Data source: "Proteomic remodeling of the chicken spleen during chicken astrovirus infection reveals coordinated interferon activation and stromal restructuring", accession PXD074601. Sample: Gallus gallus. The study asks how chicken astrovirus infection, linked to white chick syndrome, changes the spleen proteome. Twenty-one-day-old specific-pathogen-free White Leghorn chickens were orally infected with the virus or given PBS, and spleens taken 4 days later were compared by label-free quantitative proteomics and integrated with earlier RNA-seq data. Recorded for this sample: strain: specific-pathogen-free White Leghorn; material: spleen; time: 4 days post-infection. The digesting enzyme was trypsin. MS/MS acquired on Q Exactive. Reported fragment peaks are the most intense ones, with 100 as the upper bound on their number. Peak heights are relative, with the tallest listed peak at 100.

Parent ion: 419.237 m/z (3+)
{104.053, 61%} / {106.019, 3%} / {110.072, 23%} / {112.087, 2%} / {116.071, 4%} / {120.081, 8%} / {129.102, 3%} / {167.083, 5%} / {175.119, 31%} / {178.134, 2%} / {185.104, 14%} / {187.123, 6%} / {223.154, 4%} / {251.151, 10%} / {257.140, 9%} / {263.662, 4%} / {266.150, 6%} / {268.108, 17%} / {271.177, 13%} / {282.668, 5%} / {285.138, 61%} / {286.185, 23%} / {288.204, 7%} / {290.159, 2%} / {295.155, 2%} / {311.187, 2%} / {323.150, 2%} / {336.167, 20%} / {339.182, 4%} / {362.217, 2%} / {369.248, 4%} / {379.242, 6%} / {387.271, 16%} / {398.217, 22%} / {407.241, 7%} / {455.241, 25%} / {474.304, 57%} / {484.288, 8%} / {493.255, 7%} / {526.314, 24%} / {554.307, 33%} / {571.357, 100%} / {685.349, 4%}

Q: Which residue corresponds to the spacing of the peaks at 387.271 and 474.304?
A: Delta = 87.033; match: serine (S) (residue mass 87.032).

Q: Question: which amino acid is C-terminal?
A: The residue is arginine (R).

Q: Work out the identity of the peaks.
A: 104.053 Imm-M, 110.072 Imm-H, 112.087 Imm-R-NH3, 120.081 Imm-F, 175.119 y1, 223.154 int(HL-CO), 251.151 int(HL), 257.140 a2, 271.177 y2-NH3, 285.138 b2, 286.185 y5++, 288.204 y2, 387.271 y3, 398.217 b3, 407.241 int(HLGV), 455.241 b4, 474.304 y4, 526.314 a5, 554.307 b5, 571.357 y5, 685.349 b6

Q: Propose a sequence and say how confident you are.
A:
  FHLGVMPSVIR (confidence 0.99)

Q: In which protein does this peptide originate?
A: Tripeptidyl-peptidase 1 (TPP1, A0A8V0XEP8), residues 204 to 214.